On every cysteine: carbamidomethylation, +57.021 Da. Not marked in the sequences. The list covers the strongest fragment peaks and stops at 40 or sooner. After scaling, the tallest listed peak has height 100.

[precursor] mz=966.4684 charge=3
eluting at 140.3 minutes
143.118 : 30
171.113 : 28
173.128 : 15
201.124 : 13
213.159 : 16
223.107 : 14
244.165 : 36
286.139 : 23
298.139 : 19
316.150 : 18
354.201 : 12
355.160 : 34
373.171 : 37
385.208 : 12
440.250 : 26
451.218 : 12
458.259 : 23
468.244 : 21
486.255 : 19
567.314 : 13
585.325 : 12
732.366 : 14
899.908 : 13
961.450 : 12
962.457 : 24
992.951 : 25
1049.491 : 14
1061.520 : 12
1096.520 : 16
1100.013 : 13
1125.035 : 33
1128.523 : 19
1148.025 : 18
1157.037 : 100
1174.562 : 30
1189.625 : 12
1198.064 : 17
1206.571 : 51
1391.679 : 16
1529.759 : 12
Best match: GLDSLVGGTIWDEYSN(+0.98)KVTELM(+15.99)NNPK
Confidence in the match: strong
Alternatives: none
Monoisotopic mass: 2896.3801 Da | Mass error: +1.1 ppm | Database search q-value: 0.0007
Peak annotations:
a2: 143.118
b2: 171.113
internal SL-28: 173.128
internal SL: 201.124
internal LV: 213.159
y2: 244.165
b3: 286.139
internal LDS-18: 298.139
internal LDS: 316.150
b4-18: 355.160
b4: 373.171
a5: 458.259
b5-18: 468.244
b5: 486.255
b6-18: 567.314
b6: 585.325
y6: 732.366
y15^2: 899.908
y8: 962.457
y16^2: 992.951
y17^2: 1049.491
y9: 1061.520
y19-64^2: 1096.520
y18^2: 1100.013
y20-64^2: 1125.035
y19^2: 1128.523
y20-18^2: 1148.025
y20^2: 1157.037
y10: 1189.625
y21-17^2: 1198.064
y21^2: 1206.571
y12: 1391.679

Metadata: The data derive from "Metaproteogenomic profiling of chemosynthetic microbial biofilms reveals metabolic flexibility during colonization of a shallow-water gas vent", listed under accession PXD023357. The proteins had been digested by trypsin.